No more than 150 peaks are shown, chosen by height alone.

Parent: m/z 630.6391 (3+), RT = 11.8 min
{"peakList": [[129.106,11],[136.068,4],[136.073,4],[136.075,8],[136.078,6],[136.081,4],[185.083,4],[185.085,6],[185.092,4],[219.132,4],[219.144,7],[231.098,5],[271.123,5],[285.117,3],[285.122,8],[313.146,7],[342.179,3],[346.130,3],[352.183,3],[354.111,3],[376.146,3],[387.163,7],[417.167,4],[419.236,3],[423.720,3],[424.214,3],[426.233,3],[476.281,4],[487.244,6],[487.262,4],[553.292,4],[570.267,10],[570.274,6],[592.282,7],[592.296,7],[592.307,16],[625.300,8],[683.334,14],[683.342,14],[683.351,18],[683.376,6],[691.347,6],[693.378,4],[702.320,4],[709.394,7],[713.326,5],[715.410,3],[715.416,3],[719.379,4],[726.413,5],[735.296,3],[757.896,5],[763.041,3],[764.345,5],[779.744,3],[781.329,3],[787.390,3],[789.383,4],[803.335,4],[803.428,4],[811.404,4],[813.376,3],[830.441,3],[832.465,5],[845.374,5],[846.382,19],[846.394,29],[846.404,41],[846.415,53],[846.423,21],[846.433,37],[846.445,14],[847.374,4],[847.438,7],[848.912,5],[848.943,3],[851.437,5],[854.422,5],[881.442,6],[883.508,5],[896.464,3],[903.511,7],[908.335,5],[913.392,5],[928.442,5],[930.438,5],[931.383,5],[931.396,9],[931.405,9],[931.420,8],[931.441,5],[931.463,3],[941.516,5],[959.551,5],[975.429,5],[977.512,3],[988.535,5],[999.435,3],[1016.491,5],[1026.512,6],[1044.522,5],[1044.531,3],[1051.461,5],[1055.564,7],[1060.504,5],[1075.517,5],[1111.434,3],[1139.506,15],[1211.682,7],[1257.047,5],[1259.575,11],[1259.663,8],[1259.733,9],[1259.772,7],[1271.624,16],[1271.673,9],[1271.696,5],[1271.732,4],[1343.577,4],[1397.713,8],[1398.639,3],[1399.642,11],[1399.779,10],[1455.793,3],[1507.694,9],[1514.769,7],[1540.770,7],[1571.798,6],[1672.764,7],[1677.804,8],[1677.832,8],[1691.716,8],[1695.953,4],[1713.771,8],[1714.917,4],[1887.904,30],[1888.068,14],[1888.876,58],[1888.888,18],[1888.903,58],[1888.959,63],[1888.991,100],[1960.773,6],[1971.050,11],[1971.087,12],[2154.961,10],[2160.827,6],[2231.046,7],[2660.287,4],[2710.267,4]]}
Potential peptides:
#1 DPYDKPNTIYIERHE - probable, 90%
PTMs: none
Formula: C84H124N22O28
Calculated mass: 1888.8955 Da
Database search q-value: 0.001
Organism: Homo sapiens
Observed mass: 1888.895 Da
Annotation: 285.122 y2; 570.267 y4; 683.351 y5; 342.179 y5^2; 846.415 y6; 1514.769 y12; 1677.832 y13; 592.296 y14^3; 931.420 b8; 185.092 a2; 136.075 imm Y

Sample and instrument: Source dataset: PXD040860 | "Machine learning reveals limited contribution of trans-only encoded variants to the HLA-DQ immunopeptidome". Species: Homo sapiens. Conditions of this sample: run type: fraction series; strain: IHW09052; material: HLA-homozygous B lymphoblastoid cells; medium: RPMI with 15% fetal bovine serum and sodium pyruvate; extract: HLA-DQ-bound peptides (SPVL3 antibody affinity eluate); fraction: RP-HPLC fraction 19. A protease was not used on the sample before the peptides were measured. Source instrument: TripleTOF 5600.